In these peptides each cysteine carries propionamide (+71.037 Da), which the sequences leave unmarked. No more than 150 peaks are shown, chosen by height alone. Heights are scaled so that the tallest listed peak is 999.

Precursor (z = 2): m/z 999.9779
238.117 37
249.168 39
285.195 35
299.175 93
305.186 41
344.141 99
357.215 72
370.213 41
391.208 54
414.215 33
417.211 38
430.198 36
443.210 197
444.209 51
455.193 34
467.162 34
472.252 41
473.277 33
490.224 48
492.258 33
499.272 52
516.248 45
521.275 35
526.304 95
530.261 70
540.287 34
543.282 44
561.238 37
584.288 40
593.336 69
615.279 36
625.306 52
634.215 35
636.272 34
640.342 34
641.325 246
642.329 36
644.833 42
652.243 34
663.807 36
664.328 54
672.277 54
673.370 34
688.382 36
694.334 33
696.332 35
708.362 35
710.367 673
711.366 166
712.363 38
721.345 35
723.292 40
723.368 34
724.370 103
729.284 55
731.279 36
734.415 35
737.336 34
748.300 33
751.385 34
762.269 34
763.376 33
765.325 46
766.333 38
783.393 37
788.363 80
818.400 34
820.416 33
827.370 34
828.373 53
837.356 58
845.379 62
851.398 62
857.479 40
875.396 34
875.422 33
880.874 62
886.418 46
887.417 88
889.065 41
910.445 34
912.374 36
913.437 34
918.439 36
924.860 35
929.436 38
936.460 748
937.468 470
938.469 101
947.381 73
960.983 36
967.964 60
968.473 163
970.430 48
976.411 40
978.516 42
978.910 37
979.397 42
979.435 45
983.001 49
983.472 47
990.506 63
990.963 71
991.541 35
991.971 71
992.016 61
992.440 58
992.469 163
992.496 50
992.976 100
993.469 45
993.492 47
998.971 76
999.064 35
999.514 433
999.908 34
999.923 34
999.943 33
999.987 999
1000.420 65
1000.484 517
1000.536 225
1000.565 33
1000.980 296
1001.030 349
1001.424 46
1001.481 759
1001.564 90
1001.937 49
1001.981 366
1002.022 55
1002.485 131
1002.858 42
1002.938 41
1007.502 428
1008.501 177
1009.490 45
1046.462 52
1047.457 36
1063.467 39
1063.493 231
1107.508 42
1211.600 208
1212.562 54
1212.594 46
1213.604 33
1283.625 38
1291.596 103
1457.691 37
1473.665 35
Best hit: VQALNDM[Oxidation]GFAPEPAVVMGH, 99%
Elemental formula: C87H135N23O27S2 | Backbone bonds with an ion: 12 of 18 | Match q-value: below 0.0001 | From protein: Neuronal cell adhesion molecule (NRCAM, Q92823) | Residues: 821-839 | Protein's organism: Homo sapiens | Measured neutral mass: 1997.941 Da
Marked peaks: b3 = 299.18; y3 = 344.14; y4 = 443.21; y4 13C = 444.21; int(DM[Oxidation]GF) = 467.16; b5 = 526.30; int(PEPAVV) = 593.34; b6 = 641.33; b6 13C = 642.33; y7 = 710.37; y7 13C = 711.37; y7 13C2 = 712.36; b7-CH4SO = 724.37; y14(2+) = 737.34; b7 = 788.36; b8-H2O = 827.37; b8-NH3 = 828.37; b8 = 845.38; y17(2+) = 886.42; y9-H2O = 918.44; y9 = 936.46; y9 13C = 937.47; y9 13C2 = 938.47; prec-H2O(2+) = 990.96; b9 = 992.44; y10 = 1007.50; y10 13C = 1008.50; b10-NH3 = 1046.46; b10-NH3 13C = 1047.46; b10 = 1063.49; y12 = 1211.60; y12 13C = 1212.59; y12 13C2 = 1213.60; b14 = 1457.69; y14 = 1473.67

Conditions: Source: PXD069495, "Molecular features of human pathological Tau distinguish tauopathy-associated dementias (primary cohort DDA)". The material is from Homo sapiens. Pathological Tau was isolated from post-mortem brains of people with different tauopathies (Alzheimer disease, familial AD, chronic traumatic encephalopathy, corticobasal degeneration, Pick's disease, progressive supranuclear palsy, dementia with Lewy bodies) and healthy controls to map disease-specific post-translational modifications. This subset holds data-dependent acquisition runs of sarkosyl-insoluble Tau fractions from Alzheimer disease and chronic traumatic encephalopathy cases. The sample: material: cerebral cortex; clinical group: chronic traumatic encephalopathy; extract: sarkosyl-insoluble fraction. The sample was digested using trypsin. The data come from timsTOF Pro.